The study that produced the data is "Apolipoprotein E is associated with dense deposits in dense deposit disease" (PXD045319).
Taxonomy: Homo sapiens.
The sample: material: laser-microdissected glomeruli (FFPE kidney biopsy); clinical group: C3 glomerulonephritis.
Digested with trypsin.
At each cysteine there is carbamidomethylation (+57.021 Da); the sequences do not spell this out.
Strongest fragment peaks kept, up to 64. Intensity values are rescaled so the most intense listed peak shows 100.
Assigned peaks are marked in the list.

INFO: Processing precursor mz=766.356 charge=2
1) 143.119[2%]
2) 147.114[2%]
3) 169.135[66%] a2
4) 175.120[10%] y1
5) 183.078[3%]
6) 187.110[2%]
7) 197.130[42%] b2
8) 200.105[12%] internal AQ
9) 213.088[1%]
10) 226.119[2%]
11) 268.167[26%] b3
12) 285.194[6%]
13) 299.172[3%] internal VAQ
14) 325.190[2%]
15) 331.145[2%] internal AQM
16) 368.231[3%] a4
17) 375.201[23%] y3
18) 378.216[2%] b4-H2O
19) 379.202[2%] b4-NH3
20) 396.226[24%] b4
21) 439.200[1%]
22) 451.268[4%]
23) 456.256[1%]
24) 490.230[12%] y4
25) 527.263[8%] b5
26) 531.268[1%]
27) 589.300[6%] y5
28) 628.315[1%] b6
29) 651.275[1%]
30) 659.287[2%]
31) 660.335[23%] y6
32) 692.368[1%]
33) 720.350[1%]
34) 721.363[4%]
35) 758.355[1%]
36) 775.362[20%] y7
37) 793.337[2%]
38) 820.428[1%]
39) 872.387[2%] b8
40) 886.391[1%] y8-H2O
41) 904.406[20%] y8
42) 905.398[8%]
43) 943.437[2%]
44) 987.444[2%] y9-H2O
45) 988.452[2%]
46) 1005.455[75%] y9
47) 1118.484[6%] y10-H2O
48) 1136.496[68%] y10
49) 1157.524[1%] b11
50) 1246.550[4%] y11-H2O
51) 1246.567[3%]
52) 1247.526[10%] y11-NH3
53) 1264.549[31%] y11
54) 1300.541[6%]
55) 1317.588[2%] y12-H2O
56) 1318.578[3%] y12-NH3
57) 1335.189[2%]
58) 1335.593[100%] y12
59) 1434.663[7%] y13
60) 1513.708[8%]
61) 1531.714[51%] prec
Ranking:
- PVAQMTEDAVDAER	99%
Modifications: none
Elemental formula: C62H102N18O25S
Intensity explained: 90%
Backbone bonds with an ion: 12 of 13
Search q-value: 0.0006
Source protein: Complement C3 (C3, P01024)
Position in protein: 986-999
Species: Homo sapiens
Neutral mass: 1530.697 Da
Residues the ladder does not order: A12-E13